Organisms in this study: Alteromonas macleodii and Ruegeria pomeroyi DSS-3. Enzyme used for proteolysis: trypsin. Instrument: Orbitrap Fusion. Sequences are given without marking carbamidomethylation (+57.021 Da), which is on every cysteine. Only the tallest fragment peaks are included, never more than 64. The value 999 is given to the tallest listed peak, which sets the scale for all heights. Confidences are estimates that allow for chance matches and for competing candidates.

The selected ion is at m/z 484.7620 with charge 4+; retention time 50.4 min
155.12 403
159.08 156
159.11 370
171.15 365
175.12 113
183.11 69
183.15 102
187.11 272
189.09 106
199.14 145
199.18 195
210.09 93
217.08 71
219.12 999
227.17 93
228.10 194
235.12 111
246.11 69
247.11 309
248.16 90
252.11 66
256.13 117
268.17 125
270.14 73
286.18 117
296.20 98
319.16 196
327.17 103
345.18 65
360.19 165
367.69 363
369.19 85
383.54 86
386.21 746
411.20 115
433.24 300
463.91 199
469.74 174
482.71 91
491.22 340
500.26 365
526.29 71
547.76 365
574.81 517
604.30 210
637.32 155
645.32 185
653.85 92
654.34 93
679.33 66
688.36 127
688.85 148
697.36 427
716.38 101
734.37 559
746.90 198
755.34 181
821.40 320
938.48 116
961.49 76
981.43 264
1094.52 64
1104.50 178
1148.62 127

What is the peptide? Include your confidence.
  ASSVVVSGTPIHRPN(+0.98)GQTK (95%)

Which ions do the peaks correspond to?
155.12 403 ?
159.08 156 b2
159.11 370 ?
171.15 365 ?
175.12 113 ?
183.11 69 ?
183.15 102 ?
187.11 272 ?
189.09 106 ?
199.14 145 ?
199.18 195 ?
210.09 93 ?
217.08 71 ?
219.12 999 ?
227.17 93 ?
228.10 194 b3-H2O
235.12 111 ?
246.11 69 b3
247.11 309 ?
248.16 90 y2
252.11 66 ?
256.13 117 int GTP
268.17 125 int SVV-H2O
270.14 73 ?
286.18 117 int SVV
296.20 98 ?
319.16 196 ?
327.17 103 b4-H2O
345.18 65 b4
360.19 165 ?
367.69 363 ?
369.19 85 int RPN(+0.98)
383.54 86 y10 3+
386.21 746 ?
411.20 115 ?
433.24 300 y4
463.91 199 ?
469.74 174 y8 2+
482.71 91 ?
491.22 340 ?
500.26 365 ?
526.29 71 y9 2+
547.76 365 ?
574.81 517 y10 2+
604.30 210 ?
637.32 155 ?
645.32 185 y6
653.85 92 y12 2+
654.34 93 y12 2+ iso1
679.33 66 ?
688.36 127 y13-H2O 2+
688.85 148 y13-NH3 2+
697.36 427 y13 2+
716.38 101 int PIHRPN(+0.98)
734.37 559 ?
746.90 198 y14 2+
755.34 181 ?
821.40 320 ?
938.48 116 y8
961.49 76 ?
981.43 264 ?
1094.52 64 ?
1104.50 178 ?
1148.62 127 y10

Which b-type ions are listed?
b2, b3 and b4.

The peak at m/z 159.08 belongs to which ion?
The peak at m/z 159.08 is b2: the first 2 residues (AS), charge 1+.

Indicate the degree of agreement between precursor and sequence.
theoretical_mz=484.7616; error=+0.8 ppm.